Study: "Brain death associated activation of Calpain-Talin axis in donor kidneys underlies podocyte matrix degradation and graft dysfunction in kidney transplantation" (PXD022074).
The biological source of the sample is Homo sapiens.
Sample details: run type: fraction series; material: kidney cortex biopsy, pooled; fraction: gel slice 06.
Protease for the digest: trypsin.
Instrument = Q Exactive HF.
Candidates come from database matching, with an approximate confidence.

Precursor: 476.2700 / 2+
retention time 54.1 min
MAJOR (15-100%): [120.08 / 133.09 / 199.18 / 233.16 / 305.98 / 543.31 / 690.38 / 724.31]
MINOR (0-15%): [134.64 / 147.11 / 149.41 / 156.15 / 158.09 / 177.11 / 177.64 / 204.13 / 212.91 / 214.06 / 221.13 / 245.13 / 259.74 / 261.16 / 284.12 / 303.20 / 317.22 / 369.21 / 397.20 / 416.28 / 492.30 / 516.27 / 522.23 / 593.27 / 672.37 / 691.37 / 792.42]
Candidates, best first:
  LFRHHNK 60%
  FLFPEGIK selected as M+1 5%
Precursor neutral mass: 950.525 Da
Marked peaks for the leading candidate: [(120.08, "imm F"), (233.16, "a2"), (261.16, "b2"), (147.11, "y1"), (691.37, "b5")]